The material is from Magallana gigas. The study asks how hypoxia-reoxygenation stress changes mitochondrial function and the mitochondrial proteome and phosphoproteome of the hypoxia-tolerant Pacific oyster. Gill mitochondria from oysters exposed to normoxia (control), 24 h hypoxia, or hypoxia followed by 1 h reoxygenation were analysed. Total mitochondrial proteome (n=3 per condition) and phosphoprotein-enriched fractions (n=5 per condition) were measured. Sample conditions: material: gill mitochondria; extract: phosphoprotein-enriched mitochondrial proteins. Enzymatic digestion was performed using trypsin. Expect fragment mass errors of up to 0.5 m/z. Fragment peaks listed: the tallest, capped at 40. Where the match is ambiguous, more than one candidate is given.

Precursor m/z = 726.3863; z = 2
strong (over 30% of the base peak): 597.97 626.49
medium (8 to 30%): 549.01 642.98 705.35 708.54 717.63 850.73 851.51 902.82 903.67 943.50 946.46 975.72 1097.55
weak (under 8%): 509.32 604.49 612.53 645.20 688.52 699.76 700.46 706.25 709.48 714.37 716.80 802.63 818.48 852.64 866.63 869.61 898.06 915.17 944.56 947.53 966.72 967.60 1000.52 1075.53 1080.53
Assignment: SLGPPGPPFNIEAR
Estimated confidence: 90%
Mods: none; Monoisotopic mass: 1450.7569 Da; Error: +0.8 ppm; Matched intensity: 52%; Cleavages seen: 5 of 13; Order taken from the database: S1-L2, P7-R14
What each peak is: y12²⁺ = 626.49, y11²⁺ = 597.97, y8 = 943.50, precursor-H2O²⁺ = 717.63, y10 = 1097.55, b10-H2O = 946.46, y8 M+1 = 944.56, y9 = 1000.52, y10-NH3 = 1080.53, b6 = 509.32